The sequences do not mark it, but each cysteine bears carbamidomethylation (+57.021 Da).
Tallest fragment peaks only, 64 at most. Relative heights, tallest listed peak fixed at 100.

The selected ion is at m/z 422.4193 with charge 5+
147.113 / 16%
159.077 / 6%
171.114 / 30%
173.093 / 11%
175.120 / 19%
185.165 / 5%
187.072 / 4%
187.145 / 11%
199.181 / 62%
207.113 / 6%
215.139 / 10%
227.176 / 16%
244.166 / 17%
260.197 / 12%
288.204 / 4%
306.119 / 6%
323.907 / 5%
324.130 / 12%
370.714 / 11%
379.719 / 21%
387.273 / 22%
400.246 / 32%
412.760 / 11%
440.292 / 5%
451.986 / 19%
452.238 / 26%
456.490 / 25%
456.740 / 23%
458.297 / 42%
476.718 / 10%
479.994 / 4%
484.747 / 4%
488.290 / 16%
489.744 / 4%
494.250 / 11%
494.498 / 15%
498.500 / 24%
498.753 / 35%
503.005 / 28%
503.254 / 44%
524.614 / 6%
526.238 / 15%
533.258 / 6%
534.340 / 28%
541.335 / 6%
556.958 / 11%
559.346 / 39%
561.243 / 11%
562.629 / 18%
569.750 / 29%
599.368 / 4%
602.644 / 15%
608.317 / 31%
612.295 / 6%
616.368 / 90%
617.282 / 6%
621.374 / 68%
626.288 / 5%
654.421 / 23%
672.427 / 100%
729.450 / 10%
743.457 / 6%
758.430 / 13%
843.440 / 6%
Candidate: VGEHNGGRDLDSLHSFVLR
Match confidence: almost certain
Lower-ranked matches: none in contention
Chemical formula: C90H142N30O29 | Mass error: +2.0 ppm | Matched intensity: 20% | Backbone bonds with an ion: 9 of 18 | Neutral mass: 2107.060 Da | Stretches of unproven order: V1-E3, G6-L13
Annotation:
147.113 / 16% unknown
159.077 / 6% unknown
171.114 / 30% unknown
173.093 / 11% unknown
175.120 / 19% y1
185.165 / 5% unknown
187.072 / 4% unknown
187.145 / 11% unknown
199.181 / 62% unknown
207.113 / 6% unknown
215.139 / 10% unknown
227.176 / 16% unknown
244.166 / 17% unknown
260.197 / 12% unknown
288.204 / 4% y2
306.119 / 6% unknown
323.907 / 5% unknown
324.130 / 12% unknown
370.714 / 11% y6-18^2
379.719 / 21% y6^2
387.273 / 22% y3
400.246 / 32% unknown
412.760 / 11% unknown
440.292 / 5% unknown
451.986 / 19% unknown
452.238 / 26% unknown
456.490 / 25% unknown
456.740 / 23% unknown
458.297 / 42% unknown
476.718 / 10% unknown
479.994 / 4% unknown
484.747 / 4% unknown
488.290 / 16% unknown
489.744 / 4% unknown
494.250 / 11% unknown
494.498 / 15% unknown
498.500 / 24% unknown
498.753 / 35% unknown
503.005 / 28% unknown
503.254 / 44% unknown
524.614 / 6% y14^3
526.238 / 15% unknown
533.258 / 6% unknown
534.340 / 28% y4
541.335 / 6% unknown
556.958 / 11% unknown
559.346 / 39% unknown
561.243 / 11% unknown
562.629 / 18% y15^3
569.750 / 29% unknown
599.368 / 4% unknown
602.644 / 15% unknown
608.317 / 31% y16^3
612.295 / 6% unknown
616.368 / 90% unknown
617.282 / 6% unknown
621.374 / 68% y5
626.288 / 5% unknown
654.421 / 23% unknown
672.427 / 100% unknown
729.450 / 10% unknown
743.457 / 6% unknown
758.430 / 13% y6
843.440 / 6% y15^2

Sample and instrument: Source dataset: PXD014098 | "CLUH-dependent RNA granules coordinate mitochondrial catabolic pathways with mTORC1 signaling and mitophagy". The sample was obtained from Mus musculus. Recorded for this sample: material: primary hepatocytes; genotype: liver-specific Cluh knockout. Peptides were produced with trypsin as the protease. Acquired on Q Exactive with HCD.